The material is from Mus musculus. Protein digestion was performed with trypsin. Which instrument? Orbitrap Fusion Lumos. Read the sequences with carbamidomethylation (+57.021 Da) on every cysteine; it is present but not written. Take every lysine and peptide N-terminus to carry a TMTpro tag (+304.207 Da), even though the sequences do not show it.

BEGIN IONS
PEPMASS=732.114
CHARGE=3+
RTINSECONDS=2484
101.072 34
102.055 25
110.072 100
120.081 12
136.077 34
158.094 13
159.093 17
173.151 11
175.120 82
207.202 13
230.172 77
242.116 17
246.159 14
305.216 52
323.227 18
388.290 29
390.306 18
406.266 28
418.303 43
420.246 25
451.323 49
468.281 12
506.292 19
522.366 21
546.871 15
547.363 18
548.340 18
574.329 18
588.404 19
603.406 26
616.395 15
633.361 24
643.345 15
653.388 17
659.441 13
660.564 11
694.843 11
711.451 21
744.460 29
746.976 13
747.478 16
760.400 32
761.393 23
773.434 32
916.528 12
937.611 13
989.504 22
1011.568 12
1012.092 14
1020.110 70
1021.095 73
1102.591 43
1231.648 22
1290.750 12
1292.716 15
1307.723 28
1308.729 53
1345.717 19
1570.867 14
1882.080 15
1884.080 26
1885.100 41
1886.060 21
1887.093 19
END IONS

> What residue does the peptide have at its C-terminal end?
R = arginine.

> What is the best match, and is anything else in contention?
LKLELSEAQQSALR, probability 99%

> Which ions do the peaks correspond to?
175.120: y1
574.329: y5
773.434: y7
989.504: y9
1102.591: y10
1231.648: y11
418.303: b1
546.871: b4^2
603.406: b5^2
711.451: b7^2
746.976: b8^2
158.094: y1-NH3
390.306: a1
101.072: immonium Q
102.055: immonium E
305.216: tag ion
747.478: b8^2 M+1